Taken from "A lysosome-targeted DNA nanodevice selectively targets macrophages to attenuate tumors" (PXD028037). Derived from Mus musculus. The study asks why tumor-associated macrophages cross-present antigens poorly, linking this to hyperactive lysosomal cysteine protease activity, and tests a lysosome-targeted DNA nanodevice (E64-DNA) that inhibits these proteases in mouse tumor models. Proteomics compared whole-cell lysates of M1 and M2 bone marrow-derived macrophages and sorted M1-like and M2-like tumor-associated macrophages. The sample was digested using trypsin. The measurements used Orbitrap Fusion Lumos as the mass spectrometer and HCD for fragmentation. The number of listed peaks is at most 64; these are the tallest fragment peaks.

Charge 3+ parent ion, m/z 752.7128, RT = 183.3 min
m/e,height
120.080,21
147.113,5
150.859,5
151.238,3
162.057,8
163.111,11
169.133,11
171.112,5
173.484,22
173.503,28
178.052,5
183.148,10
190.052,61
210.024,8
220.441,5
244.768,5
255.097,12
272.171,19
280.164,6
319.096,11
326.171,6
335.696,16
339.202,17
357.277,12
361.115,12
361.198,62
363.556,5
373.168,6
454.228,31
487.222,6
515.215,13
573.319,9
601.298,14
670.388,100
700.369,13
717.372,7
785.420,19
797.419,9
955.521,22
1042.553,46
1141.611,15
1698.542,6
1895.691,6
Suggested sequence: (ac)-M(ox)EPVPLQDFVSGLDPTSLPR (fairly confident)
Mods: acetylation on the N-terminus and oxidation on M1; Chemical formula: C100H158N24O33S; Calculated mass: 2255.1144 Da; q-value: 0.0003; Species: Mus musculus
Peaks accounted for: y2+ 272.171 | y6+ 670.388 | y6++ 335.696 | y7+ 785.420 | y9+ 955.521 | y10+ 1042.553 | y11+ 1141.611 | b1+ 190.052 | b2+ 319.096 | b4+ 515.215 | b2-CH4SO+ 255.097 | a1+ 162.057 | a4+ 487.222 | internal GL 171.112 | internal EPV 326.171 | internal PLQ 339.202 | internal SGLD 373.168 | internal PLQD 454.228 | internal PLQDF 601.298 | internal PLQDFV 700.369 | imm. F 120.080